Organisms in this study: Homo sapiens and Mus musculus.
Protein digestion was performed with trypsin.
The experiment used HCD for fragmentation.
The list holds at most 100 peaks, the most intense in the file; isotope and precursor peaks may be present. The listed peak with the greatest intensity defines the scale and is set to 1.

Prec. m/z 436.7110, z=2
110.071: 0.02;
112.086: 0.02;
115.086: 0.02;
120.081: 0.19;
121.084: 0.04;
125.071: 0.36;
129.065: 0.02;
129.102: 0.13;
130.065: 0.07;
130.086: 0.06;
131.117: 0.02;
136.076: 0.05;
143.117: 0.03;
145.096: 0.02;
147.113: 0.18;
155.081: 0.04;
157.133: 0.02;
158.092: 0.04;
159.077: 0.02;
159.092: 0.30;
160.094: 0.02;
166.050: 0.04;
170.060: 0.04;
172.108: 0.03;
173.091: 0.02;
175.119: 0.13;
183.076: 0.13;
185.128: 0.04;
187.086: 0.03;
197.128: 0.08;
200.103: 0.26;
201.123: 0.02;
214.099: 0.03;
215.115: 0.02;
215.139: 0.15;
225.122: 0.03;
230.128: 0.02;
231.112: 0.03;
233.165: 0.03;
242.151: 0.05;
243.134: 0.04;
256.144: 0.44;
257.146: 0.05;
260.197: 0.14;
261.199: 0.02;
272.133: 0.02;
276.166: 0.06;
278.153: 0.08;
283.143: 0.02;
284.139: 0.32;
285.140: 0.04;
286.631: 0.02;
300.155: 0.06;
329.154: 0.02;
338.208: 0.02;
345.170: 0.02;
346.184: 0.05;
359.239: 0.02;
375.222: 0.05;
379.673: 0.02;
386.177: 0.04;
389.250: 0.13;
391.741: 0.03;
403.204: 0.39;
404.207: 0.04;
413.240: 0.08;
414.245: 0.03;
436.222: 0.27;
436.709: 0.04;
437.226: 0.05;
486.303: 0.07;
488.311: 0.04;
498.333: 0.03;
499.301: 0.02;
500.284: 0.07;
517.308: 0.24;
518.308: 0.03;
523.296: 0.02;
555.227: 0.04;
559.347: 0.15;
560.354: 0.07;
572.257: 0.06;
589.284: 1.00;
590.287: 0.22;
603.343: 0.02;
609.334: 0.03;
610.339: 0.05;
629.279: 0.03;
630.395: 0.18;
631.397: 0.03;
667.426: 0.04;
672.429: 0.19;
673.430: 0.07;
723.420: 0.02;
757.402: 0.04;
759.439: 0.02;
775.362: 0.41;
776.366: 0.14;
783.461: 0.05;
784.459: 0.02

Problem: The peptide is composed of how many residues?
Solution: Number of residues: 8.

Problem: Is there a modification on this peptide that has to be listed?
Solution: No, none.

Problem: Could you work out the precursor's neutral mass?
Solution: 871.407 Da, the result of (m/z minus 1.00728) times 2.

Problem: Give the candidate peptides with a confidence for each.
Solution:
- PWWGGGGR, probability 0.99

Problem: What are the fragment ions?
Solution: 589.284 = y6; 256.144 = a2; 775.362 = y7; 403.204 = y5; 284.139 = b2; 159.092 = W immonium; 590.287 = y6 iso1; 776.366 = y7 iso1; 175.119 = y1; 572.257 = y6-NH3; 257.146 = a2 iso1; 346.184 = y4; 158.092 = y1-NH3; 404.207 = y5 iso1; 285.140 = b2 iso1; 436.709 = precursor^2; 386.177 = y5-NH3; 379.673 = y7-NH3^2; 160.094 = W immonium iso1; 286.631 = y6-NH3^2; 329.154 = y4-NH3; 112.086 = R-NH3 immonium; 272.133 = y3-NH3; 215.115 = y2-NH3